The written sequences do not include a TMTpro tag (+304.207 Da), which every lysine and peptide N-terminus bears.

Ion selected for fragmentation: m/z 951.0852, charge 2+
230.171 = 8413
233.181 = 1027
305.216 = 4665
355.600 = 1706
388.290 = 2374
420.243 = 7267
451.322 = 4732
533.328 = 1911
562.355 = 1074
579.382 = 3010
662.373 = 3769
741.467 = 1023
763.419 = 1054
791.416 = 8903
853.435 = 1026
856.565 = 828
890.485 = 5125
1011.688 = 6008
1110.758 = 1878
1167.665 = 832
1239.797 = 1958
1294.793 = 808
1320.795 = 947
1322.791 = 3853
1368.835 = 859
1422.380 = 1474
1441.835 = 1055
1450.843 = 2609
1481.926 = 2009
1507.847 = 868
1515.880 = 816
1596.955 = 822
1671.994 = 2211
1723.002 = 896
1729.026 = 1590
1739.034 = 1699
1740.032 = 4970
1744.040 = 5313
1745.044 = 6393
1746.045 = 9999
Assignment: DLEEVKQK
ID confidence: confident
PTMs: only the fixed ones; Formula: C66[13C]21H148N14[15N]6O25; Bonds covered: 7 of 7; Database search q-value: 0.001; Measured neutral mass: 1900.156 Da
Ion assignments:
230.171 = 8413 [none]
233.181 = 1027 [none]
305.216 = 4665 [tag ion]
355.600 = 1706 [none]
388.290 = 2374 [none]
420.243 = 7267 [b1]
451.322 = 4732 [y1]
533.328 = 1911 [b2]
562.355 = 1074 [y2-NH3]
579.382 = 3010 [y2]
662.373 = 3769 [b3]
741.467 = 1023 [y7(2+)]
763.419 = 1054 [a4]
791.416 = 8903 [b4]
853.435 = 1026 [none]
856.565 = 828 [none]
890.485 = 5125 [b5]
1011.688 = 6008 [y3]
1110.758 = 1878 [y4]
1167.665 = 832 [none]
1239.797 = 1958 [y5]
1294.793 = 808 [a6]
1320.795 = 947 [none]
1322.791 = 3853 [b6]
1368.835 = 859 [y6]
1422.380 = 1474 [none]
1441.835 = 1055 [none]
1450.843 = 2609 [b7]
1481.926 = 2009 [y7]
1507.847 = 868 [none]
1515.880 = 816 [none]
1596.955 = 822 [none]
1671.994 = 2211 [none]
1723.002 = 896 [none]
1729.026 = 1590 [none]
1739.034 = 1699 [none]
1740.032 = 4970 [none]
1744.040 = 5313 [none]
1745.044 = 6393 [none]
1746.045 = 9999 [none]

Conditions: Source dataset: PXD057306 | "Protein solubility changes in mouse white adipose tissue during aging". Sample: Mus musculus. Cleavage enzyme: trypsin. Fragmentation by HCD; spectra measured on Q Exactive HF.